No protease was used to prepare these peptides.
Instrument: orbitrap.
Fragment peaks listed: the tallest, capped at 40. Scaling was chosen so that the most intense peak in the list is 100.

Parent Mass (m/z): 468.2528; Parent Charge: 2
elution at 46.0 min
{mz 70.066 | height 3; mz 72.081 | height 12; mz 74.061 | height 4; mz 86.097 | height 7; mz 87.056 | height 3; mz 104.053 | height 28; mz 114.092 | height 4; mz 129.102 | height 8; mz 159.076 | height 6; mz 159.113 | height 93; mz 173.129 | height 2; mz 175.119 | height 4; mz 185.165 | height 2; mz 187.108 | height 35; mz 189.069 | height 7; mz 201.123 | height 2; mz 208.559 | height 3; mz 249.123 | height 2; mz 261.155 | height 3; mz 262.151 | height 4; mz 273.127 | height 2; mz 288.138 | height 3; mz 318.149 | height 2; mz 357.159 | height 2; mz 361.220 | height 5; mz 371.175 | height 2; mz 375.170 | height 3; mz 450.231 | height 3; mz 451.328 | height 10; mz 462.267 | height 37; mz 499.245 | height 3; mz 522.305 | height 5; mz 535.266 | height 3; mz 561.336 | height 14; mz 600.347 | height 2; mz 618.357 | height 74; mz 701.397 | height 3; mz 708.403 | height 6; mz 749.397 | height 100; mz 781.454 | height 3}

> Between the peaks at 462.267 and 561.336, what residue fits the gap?
A residue mass of 99.068, that of valine (V), matches the observed gap of 99.069.

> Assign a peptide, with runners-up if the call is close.
SVMGVTVSR
Match probability: 0.99

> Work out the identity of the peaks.
y1 (175.119); y2 (262.151); y3 (361.220); y4 (462.267); y5 (561.336); y6 (618.357); y7 (749.397); b2 (187.108); b3 (318.149); b4 (375.170); y6-H2O (600.347); b4-H2O (357.159); a2 (159.113); int VT-CO (173.129); int MG (189.069); int VT (201.123); int VMG (288.138); imm. V (72.081); imm. T (74.061); imm. M (104.053)

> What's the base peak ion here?
Peak at m/z 749.397, assigned y7: the last 7 residues (MGVTVSR), charge 1+.